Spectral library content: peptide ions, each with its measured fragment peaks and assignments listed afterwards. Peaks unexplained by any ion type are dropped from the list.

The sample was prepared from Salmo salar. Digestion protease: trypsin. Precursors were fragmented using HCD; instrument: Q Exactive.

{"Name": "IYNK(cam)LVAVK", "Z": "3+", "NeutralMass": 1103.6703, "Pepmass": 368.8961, "ms2": {"129.1019": [44, "y1-H2O"], "130.0859": [49, "y1-NH3"], "136.0752": [100, "imm Y"], "143.1176": [13, "int(VA-CO)"], "147.1122": [58, "y1"], "171.1121": [6, "int(VA)"], "213.1592": [4, "int(LV)"], "228.1694": [4, "y2-H2O"], "246.1808": [15, "y2"], "249.1589": [20, "a2"], "284.1961": [7, "int(LVA)"], "300.1653": [6, "int(NK(cam))"], "317.2170": [16, "y3"], "357.7453": [5, "y6(2+)"], "413.2490": [6, "int(NK(cam)L)"], "414.7672": [12, "y7(2+)"], "416.2851": [14, "y4"], "496.3009": [9, "y8(2+)"], "529.3657": [11, "y5"], "559.2886": [4, "b4-NH3"], "576.3090": [7, "b4"], "714.4794": [7, "y6"]}}
Confidence in the match: fairly confident

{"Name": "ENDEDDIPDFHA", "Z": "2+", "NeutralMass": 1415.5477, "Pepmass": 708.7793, "ms2": {"102.0553": [23, "a1"], "110.0714": [45, "imm H"], "120.0809": [13, "imm F"], "209.1033": [12, "y2-H2O"], "213.0866": [15, "int(PD)"], "226.0818": [46, "b2-H2O"], "227.0663": [9, "b2-NH3"], "227.1134": [81, "y2"], "244.0929": [8, "b2"], "245.0766": [28, "int(DE)"], "257.1396": [8, "int(FH-CO)"], "285.1339": [29, "int(FH)"], "341.1086": [38, "b3-H2O"], "342.0909": [16, "b3-NH3"], "359.1194": [8, "b3"], "360.1029": [13, "int(DED)"], "360.1549": [11, "int(PDF)"], "374.1817": [45, "y3"], "475.1298": [8, "int(DEDD)"], "489.2111": [9, "y4"], "497.2132": [30, "int(PDFH)"], "568.2498": [9, "y5-H2O"], "586.2607": [100, "y5"], "699.3450": [15, "y6"], "929.4008": [11, "y8"]}}
Confidence in the match: confident